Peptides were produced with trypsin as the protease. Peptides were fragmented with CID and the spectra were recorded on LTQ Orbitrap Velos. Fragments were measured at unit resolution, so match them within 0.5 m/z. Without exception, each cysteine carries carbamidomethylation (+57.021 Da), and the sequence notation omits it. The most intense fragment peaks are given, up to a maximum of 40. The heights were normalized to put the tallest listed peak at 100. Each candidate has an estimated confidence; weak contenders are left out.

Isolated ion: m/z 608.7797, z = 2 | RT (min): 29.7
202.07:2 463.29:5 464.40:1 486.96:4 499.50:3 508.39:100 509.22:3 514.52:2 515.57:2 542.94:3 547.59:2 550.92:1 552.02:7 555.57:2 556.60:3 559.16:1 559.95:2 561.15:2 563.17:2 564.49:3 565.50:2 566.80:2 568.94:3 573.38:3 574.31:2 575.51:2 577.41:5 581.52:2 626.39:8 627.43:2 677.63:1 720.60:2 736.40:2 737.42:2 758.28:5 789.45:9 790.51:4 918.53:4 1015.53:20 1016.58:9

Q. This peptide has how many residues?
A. 10 residues.

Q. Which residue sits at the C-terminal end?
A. K, that is, lysine.

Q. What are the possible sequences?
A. NSPEYYSQTK [99%]

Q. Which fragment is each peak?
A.
  463.29 y4
  626.39 y5
  789.45 y6
  918.53 y7
  1015.53 y8
  508.39 y8^2+
  552.02 y9^2+
  202.07 b2
  542.94 y9-H2O^2+
  573.38 b5-H2O
  736.40 b6-H2O
  464.40 y4 isotope
  627.43 y5 isotope
  790.51 y6 isotope
  1016.58 y8 isotope

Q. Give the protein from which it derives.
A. Transmembrane protein (mhp404, Q600Q1, Mesomycoplasma hyopneumoniae), residues 91 to 100.

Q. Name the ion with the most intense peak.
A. Peak at m/z 508.39, assigned y8^2+: the last 8 residues (PEYYSQTK), charge 2+.

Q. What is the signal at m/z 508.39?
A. At m/z 508.39 the ion is y8^2+, which denotes the last 8 residues (PEYYSQTK), charge 2+.

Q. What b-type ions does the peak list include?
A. b2.